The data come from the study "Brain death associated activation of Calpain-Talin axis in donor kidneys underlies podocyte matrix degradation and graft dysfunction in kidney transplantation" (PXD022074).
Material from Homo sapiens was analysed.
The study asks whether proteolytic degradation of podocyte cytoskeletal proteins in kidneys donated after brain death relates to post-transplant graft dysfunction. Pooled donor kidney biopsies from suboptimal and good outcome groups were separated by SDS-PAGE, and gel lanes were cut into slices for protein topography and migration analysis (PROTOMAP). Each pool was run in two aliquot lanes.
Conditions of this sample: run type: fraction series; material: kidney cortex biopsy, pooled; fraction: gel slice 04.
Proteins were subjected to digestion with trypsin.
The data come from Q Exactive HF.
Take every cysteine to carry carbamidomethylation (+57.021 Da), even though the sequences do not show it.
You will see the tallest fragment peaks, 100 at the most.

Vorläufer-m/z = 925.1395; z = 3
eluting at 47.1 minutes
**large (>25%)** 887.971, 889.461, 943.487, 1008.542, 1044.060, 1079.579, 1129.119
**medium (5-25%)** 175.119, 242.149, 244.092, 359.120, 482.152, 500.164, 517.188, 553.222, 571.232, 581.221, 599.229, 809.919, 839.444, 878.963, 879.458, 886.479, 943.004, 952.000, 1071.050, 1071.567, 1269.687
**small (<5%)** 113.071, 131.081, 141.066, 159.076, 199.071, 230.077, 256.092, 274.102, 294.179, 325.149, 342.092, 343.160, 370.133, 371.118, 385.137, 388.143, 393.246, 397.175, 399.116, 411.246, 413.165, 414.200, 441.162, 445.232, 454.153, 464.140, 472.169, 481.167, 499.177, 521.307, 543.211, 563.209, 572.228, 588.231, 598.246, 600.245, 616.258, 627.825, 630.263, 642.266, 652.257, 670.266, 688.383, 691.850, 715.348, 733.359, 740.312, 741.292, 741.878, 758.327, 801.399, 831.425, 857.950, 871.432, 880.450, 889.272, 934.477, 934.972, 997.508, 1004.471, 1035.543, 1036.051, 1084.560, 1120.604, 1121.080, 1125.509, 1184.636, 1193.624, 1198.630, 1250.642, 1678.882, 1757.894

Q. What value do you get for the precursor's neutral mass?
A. 2772.397 Da = 3 × (m/z − 1.00728).

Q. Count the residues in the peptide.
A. Number of residues: 25.

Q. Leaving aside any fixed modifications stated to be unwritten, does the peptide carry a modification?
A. None to report.

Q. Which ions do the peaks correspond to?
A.
y15++	887.97
y19++	1079.58
y18++	1044.06
y17++	1008.54
y20++	1129.12
y7	889.46
y16-NH3++	943.49
y15-NH3++	879.46
y16++	952.00
y1	175.12
b5	517.19
b5-NH3	500.16
y16-H2O++	943.00
internal-NE	244.09
y14++	839.44
internal-DNE	359.12
b6-NH3	599.23
y15-H2O++	878.96
internal-LQ	242.15
internal-DN	230.08
b3-H2O	256.09
b5-H2O	499.18
b6-H2O	598.25
b8	758.33
y5	688.38
internal-NEV	343.16
b4	388.14
b2	159.08
y7++	445.23
internal-PPVVQ	521.31
b2-H2O	141.07
y21++	1193.62
y11++	691.85
b8-H2O	740.31
y18-NH3++ M+1	1036.05
b6	616.26
b4-NH3	371.12
y20-NH3++	1120.60
internal-PPV	294.18
a2	131.08
y10++	627.83
b7-NH3	670.27
y15-NH3	1757.89
y18-NH3++	1035.54
b4-H2O	370.13
y3-NH3	411.25
b3	274.10
y22++	1250.64
y21-H2O++	1184.64
internal-NEVA	414.20
internal-PPVV	393.25
internal-NEV-H2O	325.15

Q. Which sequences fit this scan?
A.
- GTDNEVAALQPPVVQLHDSNPYPRR	confident, 99%

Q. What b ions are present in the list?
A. b2, b3, b4, b5, b6 and b8.

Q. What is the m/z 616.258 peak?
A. At m/z 616.258: b6, corresponding to the first 6 residues (GTDNEV), charge 1+.

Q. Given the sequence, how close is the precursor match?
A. That is an error of +0.8 ppm, since the calculated m/z is 925.1387.

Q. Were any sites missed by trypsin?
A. Uncut after R24; total 1.